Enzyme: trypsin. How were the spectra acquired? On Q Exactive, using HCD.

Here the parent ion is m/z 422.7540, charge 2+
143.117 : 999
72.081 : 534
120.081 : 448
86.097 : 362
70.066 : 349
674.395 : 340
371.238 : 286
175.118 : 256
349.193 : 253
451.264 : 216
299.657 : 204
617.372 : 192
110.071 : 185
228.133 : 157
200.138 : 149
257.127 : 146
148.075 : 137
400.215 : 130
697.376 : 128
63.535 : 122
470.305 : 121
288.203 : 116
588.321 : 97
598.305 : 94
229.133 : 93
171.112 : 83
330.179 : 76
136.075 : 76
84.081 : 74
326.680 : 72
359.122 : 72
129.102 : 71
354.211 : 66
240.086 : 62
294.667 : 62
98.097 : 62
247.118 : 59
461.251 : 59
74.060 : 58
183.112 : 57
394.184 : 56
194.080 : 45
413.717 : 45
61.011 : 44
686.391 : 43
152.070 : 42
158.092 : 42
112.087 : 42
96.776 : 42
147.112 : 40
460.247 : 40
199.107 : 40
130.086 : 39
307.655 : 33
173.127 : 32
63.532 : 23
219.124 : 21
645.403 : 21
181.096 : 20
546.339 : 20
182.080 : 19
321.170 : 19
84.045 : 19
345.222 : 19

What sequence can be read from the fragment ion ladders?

Precursor (2+) at m/z 422.7540: neutral mass 843.493 Da.

Beginning at water plus a proton (19.018), read the y ions from the C-terminus:
y1 175.118: +156.100 = R
y3 371.238: +196.120 = possibly P + V
y4 470.305: +99.067 = V
y5 617.372: +147.067 = F
y6 674.395: +57.023 = G
What remains between the final y ion and the whole peptide (MH+)? 170.11 = L/I with the terminal +57.02

Reading from the N-terminal end, the b series starts at a proton (1.007):
b1 171.112: +170.105 = L/I with the terminal +57.02
b2 228.133: +57.021 = G

That gives [+57.0215]-LGFV<gap 196.120>R; these steps do not settle the rest. I and L are not distinguished.

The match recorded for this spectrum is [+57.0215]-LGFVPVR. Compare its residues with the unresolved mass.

- PV: calculated 196.121, observed 196.120
Whole peptide: calculated 843.497 Da, measured 843.493.

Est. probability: 0.85
Annotated peaks:
mz,ion
143.117,a1+
72.081,Imm-V
120.081,Imm-F
86.097,Imm-L/I
70.066,Imm-P
674.395,y6+
371.238,y3+
175.118,y1+
617.372,y5+
228.133,b2+
200.138,a2+
470.305,y4+
171.112,b1+
354.211,y3-NH3+
158.092,y1-NH3+
112.087,Imm-R-NH3